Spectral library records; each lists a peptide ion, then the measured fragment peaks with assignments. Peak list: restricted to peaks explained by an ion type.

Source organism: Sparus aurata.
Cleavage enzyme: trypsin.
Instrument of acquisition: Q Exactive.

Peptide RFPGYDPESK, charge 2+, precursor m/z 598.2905
84.045	17	immonium E-H2O
84.081	31	immonium K-NH3
129.102	36	y1-H2O
147.113	26	y1
234.144	61	y2
304.176	12	b2
314.134	14	internal-PES
442.232	13	y4-H2O
460.239	69	y4
621.310	17	b5
719.316	11	b6-NH3
736.339	100	b6
Confidence: secure